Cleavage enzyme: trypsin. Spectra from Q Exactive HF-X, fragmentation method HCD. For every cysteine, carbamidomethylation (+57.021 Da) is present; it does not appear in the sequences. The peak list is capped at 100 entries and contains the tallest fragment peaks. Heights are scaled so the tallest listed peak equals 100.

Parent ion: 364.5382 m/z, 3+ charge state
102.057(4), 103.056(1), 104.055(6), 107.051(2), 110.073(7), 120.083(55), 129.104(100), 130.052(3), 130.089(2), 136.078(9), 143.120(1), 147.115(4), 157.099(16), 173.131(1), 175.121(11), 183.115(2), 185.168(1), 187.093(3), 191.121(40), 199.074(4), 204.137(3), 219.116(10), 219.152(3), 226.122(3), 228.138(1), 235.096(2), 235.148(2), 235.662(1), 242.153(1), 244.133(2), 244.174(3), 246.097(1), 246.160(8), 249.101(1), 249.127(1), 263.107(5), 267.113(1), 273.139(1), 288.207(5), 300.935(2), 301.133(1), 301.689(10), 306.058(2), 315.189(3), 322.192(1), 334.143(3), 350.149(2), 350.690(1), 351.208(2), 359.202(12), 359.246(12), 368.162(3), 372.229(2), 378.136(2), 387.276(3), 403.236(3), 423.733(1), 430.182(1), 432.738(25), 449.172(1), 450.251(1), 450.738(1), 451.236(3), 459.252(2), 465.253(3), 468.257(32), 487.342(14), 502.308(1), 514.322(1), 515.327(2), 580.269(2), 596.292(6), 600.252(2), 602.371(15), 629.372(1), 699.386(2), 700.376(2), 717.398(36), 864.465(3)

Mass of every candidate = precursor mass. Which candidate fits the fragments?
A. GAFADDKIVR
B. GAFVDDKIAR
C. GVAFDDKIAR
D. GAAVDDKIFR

GVAFDDKIAR, candidate C. A count of matched b and y ions gives 2 for A, 9 for B, 14 for C and 2 for D.

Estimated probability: 99%
Assigned peaks: a(2) (129.104); imm F (120.083); internal AF-28 (191.121); y(6) (717.398); y(8)^2+ (468.257); y(7)^2+ (432.738); b(2) (157.099); y(5) (602.371); y(4) (487.342); y(3) (359.246); y(6)^2+ (359.202); y(1) (175.121); y(5)^2+ (301.689); internal AF (219.116); y(2) (246.160); internal FD (263.107); internal AFD (334.143); y(4)^2+ (244.174); y(7) (864.465); y(6)-18 (699.386); internal DK (244.133); y(6)-17 (700.376); internal FDD (378.136); y(8)-18^2+ (459.252); y(7)-18^2+ (423.733); b(3) (228.138); y(6)-17^2+ (350.690); b(9)-17^2+ (450.738); y(4)-17^2+ (235.662); internal AFDD (449.172)